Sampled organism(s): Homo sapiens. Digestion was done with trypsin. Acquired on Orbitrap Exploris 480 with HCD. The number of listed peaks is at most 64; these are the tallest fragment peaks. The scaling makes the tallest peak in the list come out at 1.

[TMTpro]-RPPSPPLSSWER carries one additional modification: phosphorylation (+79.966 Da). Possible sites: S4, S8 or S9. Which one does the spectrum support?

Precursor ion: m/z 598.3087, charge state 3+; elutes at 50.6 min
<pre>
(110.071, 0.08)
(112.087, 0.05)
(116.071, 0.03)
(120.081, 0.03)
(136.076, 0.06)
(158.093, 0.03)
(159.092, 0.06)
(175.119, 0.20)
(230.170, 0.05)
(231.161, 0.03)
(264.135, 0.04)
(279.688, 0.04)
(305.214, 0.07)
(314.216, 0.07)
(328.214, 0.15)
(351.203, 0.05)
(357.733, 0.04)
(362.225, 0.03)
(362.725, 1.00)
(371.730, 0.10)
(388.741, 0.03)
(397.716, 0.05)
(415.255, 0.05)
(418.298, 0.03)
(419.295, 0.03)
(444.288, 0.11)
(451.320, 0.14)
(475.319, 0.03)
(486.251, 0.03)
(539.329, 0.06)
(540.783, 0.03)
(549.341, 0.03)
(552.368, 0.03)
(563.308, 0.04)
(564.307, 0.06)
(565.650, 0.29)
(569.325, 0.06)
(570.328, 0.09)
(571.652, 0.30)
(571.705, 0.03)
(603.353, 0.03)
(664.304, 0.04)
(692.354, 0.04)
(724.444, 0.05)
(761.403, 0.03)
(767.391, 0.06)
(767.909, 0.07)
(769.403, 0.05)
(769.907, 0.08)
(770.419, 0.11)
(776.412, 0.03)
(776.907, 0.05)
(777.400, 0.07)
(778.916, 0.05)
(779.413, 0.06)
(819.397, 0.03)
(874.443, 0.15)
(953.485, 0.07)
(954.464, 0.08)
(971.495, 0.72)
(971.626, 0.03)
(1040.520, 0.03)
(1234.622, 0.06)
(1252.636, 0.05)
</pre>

S4 fits y5 at 664.304, y7 at 874.443 and y8 at 971.495; the alternative, S8, fails to. ion(s): y5 at 664.304, y7 at 874.443 and y8 at 971.495 | fits: S4 | does not fit: S9. The modified site is S4, giving [TMTpro]-RPPS[Phospho]PPLSSWER.

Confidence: 0.99
Peak identities:
175.12 → y1 +R
664.30 → y5
874.44 → y7 +PL
971.50 → y8 +P
486.25 → y8^2
231.16 → b1^2 +[TMTpro]-R
279.69 → b2^2 +P
328.21 → b3^2 +P
158.09 → y1-NH3
953.49 → y8-H2O
954.46 → y8-NH3
1040.52 → y9-H3PO4
1234.62 → y11-H3PO4
724.44 → b4-H3PO4
362.73 → b4-H3PO4^2
603.35 → b9-H3PO4^2
565.65 → parent-H3PO4^3
112.09 → immonium R-NH3
159.09 → immonium W
305.21 → tag ion